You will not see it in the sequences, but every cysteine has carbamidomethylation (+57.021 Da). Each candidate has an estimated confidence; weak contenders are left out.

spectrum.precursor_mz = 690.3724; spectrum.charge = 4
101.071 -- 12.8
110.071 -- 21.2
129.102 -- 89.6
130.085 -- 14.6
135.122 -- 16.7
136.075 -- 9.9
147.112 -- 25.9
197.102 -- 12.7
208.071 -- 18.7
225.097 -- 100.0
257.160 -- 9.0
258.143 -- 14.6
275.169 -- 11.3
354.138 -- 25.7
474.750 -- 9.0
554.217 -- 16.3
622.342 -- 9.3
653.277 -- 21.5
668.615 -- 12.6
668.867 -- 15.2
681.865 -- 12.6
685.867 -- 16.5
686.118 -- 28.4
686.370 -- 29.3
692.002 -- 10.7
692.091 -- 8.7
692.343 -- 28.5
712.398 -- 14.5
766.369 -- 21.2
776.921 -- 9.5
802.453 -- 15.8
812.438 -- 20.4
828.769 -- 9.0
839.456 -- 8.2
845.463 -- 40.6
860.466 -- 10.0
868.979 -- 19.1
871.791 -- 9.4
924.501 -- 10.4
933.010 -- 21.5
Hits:
* SHEAEVLKQLAEKREHEKEVLQK: confident, 99%
Precursor error: -6.1 ppm; Explained intensity: 81%; Cleavages seen: 12 of 22; Species: Homo sapiens; Precursor neutral mass: 2757.460 Da; Residues the ladder does not order: A4-E5, V6-L7, K13-L21
Peak identities:
b2 225.097
y1-H2O 129.102
y21+++ 845.463
precursor-NH3++++ isotope 686.370
precursor-NH3++++ 686.118
y1 147.112
b3 354.138
y15++ 933.010
imm. H 110.071
b7 766.369
y13++ 812.438
y14++ 868.979
precursor-H2O++++ 685.867
b5 554.217
y20+++ 802.453
y22++++ isotope 668.867
y2-NH3 258.143
y1-NH3 130.085
y11++ 712.398
imm. Q 101.071
a2 197.102
y22++++ 668.615
y2 275.169
y15-NH3++ 924.501
y14-NH3++ 860.466
y12++ 776.921
y15+++ 622.342
y2-H2O 257.160
b21+++ 828.769

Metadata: Sample species: Homo sapiens. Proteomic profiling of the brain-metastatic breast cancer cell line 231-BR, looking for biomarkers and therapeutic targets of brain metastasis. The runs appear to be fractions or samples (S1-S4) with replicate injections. Digestion enzyme: trypsin. Fragmentation = HCD.